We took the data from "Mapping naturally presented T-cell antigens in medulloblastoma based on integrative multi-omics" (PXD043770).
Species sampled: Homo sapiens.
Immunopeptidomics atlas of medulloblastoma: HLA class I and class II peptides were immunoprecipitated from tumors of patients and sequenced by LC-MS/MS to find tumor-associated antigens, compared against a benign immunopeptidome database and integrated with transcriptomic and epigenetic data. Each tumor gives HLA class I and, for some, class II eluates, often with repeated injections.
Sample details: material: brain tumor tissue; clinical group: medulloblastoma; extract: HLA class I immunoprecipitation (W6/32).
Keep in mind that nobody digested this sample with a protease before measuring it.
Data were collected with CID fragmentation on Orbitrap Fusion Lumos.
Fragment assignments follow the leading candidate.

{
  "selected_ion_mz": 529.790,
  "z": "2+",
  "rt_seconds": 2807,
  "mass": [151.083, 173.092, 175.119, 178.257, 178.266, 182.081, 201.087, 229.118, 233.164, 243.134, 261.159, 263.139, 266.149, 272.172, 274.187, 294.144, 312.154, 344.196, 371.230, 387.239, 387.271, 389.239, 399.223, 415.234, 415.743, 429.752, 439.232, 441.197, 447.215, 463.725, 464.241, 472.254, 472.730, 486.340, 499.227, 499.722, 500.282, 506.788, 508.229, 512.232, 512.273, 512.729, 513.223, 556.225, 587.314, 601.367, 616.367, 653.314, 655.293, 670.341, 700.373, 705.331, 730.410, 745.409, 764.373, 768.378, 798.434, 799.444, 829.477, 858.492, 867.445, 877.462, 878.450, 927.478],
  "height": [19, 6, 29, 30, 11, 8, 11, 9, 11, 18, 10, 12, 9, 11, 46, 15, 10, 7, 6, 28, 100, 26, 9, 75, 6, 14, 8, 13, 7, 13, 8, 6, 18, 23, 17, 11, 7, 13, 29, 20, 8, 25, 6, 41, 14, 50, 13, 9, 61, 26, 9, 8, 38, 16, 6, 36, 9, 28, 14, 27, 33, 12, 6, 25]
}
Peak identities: y3 = 389.239, y5 = 616.367, y6 = 745.409, y7 = 858.492, y7(2+) = 429.752, b2 = 201.087, b6 = 670.341, b7 = 798.434, b8 = 927.478, b8(2+) = 464.241, y2-18 = 243.134, y3-18 = 371.230, b6-17 = 653.314, a2 = 173.092
Likeliest peptide: AEIENIKEL
Match confidence: near certain
Molecular formula: C46H79N11O17
Theoretical neutral mass: 1057.5655 Da
Matched intensity: 17%
Bonds covered: 6 of 8
Taxon: Homo sapiens
Residues whose order the peaks leave open: A1-E2, N5-I6